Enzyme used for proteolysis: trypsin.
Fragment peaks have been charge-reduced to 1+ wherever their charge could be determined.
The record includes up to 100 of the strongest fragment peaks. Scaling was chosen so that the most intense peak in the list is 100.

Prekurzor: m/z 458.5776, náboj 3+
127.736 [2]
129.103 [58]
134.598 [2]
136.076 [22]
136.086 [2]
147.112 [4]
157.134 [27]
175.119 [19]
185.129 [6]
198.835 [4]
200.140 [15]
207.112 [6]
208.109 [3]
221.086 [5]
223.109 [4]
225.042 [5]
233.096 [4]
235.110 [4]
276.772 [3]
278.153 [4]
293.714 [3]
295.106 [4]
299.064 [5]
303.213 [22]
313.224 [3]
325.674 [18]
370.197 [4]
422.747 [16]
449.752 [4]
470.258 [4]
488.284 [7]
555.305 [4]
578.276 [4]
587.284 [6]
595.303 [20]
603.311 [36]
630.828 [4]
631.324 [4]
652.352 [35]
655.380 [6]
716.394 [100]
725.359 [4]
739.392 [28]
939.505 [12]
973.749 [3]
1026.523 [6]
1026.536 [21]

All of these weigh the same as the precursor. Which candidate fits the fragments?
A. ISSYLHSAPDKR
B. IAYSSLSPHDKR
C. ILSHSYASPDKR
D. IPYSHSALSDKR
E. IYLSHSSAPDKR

It is B, IAYSSLSPHDKR.

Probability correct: 99%
Interpreted peaks: 136.076: imm. Y; 157.134: a2+; 175.119: y1+; 185.129: b2+; 278.153: y4++; 303.213: y2+; 370.197: y6++; 470.258: y8++; 555.305: y4+; 595.303: y10++; 630.828: y11++; 652.352: y5+; 739.392: y6+; 939.505: y8+; 1026.536: y9+